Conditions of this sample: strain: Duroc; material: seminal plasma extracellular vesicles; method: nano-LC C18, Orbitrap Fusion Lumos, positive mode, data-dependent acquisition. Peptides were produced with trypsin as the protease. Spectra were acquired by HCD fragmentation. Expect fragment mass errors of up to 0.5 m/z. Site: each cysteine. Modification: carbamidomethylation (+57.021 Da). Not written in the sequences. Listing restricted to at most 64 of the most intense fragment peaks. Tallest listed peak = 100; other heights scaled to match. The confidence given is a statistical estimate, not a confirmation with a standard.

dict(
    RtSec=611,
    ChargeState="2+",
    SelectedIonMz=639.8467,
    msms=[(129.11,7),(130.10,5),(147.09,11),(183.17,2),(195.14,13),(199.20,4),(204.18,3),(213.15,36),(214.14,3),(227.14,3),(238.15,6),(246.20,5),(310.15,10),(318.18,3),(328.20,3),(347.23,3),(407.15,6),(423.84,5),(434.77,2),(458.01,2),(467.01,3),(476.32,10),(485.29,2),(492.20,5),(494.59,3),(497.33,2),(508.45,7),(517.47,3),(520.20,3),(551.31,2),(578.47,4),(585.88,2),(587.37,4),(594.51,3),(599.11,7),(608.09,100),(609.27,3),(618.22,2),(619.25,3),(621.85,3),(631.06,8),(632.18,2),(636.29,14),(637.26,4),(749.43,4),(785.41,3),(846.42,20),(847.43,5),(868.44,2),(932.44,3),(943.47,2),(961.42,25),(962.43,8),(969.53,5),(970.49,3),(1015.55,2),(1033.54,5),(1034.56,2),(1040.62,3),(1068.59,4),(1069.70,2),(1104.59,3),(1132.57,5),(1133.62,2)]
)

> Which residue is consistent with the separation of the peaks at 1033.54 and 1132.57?
With a residue mass of 99.07, valine (V) matches the gap of 99.03.

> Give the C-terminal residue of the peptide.
Lysine, written K.

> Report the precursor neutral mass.
That works out to 1277.679 Da: (m/z − 1.00728) × 2.

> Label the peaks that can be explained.
147.09 = y1 +K | 246.20 = y2 +V | 347.23 = y3 +T | 551.31 = y5 +GM(ox) | 227.14 = b2 +IL | 497.33 = b4 +NR | 785.41 = b8 | 932.44 = b9 +M(ox) | 1033.54 = b10 +T | 1132.57 = b11 +V | 129.11 = y1-H2O | 476.32 = y4-H2O | 1015.55 = b10-H2O | 199.20 = a2 | 631.06 = parent-H2O^2 | 1133.62 = b11+i

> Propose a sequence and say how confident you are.
ILNRGSSGM(ox)TVK
Posterior probability: 99%

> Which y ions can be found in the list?
y1, y2, y3 and y5.

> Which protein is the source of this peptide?
Major seminal plasma glycoprotein PSP-I (P35495), residues 100 to 111; number of other genes with the same peptide: 3.